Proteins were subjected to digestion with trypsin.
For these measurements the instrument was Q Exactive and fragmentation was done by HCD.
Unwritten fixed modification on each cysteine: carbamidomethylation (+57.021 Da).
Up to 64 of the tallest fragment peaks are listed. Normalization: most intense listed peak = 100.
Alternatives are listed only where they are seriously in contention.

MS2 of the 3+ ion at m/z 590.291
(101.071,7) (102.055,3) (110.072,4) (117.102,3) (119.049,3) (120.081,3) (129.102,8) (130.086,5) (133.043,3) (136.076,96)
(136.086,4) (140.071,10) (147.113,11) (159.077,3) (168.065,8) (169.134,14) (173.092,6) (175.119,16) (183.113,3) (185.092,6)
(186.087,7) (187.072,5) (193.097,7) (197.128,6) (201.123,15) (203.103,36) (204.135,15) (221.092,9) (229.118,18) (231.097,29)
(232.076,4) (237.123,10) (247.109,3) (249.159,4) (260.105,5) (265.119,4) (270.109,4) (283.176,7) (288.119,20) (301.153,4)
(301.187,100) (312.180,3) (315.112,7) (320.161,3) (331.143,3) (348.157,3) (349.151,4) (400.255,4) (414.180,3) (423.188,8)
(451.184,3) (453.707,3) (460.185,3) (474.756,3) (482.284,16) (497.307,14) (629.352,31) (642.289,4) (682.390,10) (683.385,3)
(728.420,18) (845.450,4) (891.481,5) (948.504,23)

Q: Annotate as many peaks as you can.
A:
m/z 147.113: y1 +K
m/z 204.135: y2 +G
m/z 301.187: y3 +P
m/z 400.255: y4 +V
m/z 497.307: y5 +P
m/z 249.159: y5++
m/z 682.390: y7 +GQ
m/z 845.450: y8 +Y
m/z 229.118: b2 +VE
m/z 129.102: y1-H2O
m/z 130.086: y1-NH3
m/z 283.176: y3-H2O
m/z 642.289: b6-H2O
m/z 201.123: a2
m/z 169.134: internal-PV-CO
m/z 173.092: internal-AT
m/z 186.087: internal-GQ
m/z 193.097: internal-YG-CO
m/z 197.128: internal-PV
m/z 221.092: internal-YG
m/z 232.076: internal-CA
m/z 237.123: internal-TY-CO
m/z 247.109: internal-TY-H2O
m/z 260.105: internal-VC
m/z 265.119: internal-TY
m/z 331.143: internal-VCA
m/z 349.151: internal-YGQ
m/z 460.185: internal-EVCA
m/z 101.071: immonium Q
m/z 102.055: immonium E
m/z 133.043: immonium C(cam)
m/z 136.076: immonium Y

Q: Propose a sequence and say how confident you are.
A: VEVCATYTYGQPVPGK
Probability correct: 99%
Probable co-eluting peptide: TEGYVFGLHR, 2+, precursor 589.80. Ions: y1 175.119, b2 231.097, b3 288.119, y2 312.180, b4 451.184, y4 482.284, y5 629.352, y6 728.420, y7 891.481, y8 948.504